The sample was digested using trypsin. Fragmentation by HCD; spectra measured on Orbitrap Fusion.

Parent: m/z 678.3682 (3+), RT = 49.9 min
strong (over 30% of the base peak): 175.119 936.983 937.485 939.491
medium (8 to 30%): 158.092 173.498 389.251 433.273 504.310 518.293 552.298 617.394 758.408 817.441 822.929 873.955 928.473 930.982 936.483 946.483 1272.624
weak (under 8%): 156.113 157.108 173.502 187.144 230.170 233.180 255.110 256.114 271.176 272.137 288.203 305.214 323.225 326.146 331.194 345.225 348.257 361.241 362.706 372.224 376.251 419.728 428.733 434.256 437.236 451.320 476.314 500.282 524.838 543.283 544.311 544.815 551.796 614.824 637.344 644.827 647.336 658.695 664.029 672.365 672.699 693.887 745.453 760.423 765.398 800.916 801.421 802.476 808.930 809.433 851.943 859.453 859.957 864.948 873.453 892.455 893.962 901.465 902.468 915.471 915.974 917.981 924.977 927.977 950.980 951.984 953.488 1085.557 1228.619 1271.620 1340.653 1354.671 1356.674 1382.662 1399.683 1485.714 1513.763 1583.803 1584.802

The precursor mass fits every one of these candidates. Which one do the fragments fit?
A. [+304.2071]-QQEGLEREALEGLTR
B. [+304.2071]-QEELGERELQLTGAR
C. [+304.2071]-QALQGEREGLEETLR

Answer: C
Matched b and y ion counts: 6 for A, 3 for B and 23 for C.

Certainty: 99%
Fragment matches: 175.119 = y1, 288.203 = y2, 389.251 = y3, 518.293 = y4, 647.336 = y5, 760.423 = y6, 817.441 = y7, 946.483 = y8, 551.796 = y9^2, 644.827 = y11^2, 765.398 = y13^2, 800.916 = y14^2, 433.273 = b1, 504.310 = b2, 617.394 = b3, 745.453 = b4, 802.476 = b5, 544.311 = b7^2, 637.344 = b9^2, 693.887 = b10^2, 758.408 = b11^2, 822.929 = b12^2, 873.453 = b13^2, 157.108 = y1-H2O, 158.092 = y1-NH3, 271.176 = y2-NH3, 372.224 = y3-NH3, 500.282 = y4-H2O, 928.473 = y8-H2O, 1085.557 = y9-NH3, 543.283 = y9-NH3^2, 1271.620 = y11-NH3, 1399.683 = y12-NH3, 1583.803 = y14-NH3, 476.314 = a2, 672.365 = prec-H2O^3, 672.699 = prec-NH3^3, 305.214 = intact tag, 544.815 = b7^2+i, 552.298 = y9^2+i, 801.421 = y14^2+i, 873.955 = b13^2+i, 1272.624 = y11-NH3+i, 1584.802 = y14-NH3+i